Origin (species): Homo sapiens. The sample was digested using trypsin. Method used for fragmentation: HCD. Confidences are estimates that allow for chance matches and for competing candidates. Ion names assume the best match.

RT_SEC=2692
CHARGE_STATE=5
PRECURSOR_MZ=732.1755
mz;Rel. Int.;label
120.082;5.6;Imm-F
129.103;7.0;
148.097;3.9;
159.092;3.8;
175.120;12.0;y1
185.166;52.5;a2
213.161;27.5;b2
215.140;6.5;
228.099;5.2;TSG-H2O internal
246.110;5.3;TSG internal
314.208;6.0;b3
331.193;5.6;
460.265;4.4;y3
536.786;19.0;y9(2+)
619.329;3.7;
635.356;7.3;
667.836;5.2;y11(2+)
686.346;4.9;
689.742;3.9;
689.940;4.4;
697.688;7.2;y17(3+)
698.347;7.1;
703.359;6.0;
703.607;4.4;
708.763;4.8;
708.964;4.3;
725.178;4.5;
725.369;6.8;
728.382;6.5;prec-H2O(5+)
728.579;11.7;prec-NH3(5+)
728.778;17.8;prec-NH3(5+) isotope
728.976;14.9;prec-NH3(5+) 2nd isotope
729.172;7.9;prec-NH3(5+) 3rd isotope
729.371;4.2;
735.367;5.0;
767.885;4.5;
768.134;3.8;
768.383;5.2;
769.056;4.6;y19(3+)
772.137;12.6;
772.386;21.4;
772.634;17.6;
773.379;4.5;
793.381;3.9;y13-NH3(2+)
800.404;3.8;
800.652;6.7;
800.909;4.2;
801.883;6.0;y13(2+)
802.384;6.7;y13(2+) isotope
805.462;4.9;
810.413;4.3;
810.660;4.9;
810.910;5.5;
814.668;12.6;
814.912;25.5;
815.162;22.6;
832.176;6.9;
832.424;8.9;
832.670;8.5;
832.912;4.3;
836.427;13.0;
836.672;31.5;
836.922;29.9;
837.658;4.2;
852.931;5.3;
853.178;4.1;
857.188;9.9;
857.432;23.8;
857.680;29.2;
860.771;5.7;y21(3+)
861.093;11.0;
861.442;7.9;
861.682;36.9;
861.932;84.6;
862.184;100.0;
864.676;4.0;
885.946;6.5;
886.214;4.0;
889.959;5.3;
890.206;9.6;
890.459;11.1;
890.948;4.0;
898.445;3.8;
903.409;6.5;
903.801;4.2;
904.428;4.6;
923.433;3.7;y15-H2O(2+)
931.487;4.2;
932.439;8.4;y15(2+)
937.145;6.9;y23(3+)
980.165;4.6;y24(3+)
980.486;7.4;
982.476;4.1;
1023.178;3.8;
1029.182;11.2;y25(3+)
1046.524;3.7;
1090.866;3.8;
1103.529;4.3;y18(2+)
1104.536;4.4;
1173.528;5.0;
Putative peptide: VLTSGIFETKFQVDKVNFHMFDVGGQRDERR selected as M+1
Match confidence: likely
Alternative assignments: VLTSGIFETKFQ[Deamidated]VDKVNFHMFDVGGQRDERR (long shot); VLTSGIFETKFQVDKVN[Deamidated]FHMFDVGGQRDERR (long shot)
Protein match: Guanine nucleotide-binding protein G(s) subunit alpha isoforms short (GNAS, P63092) | Position in protein: 202-232 | Neutral mass: 3655.841 Da (M+1 peak)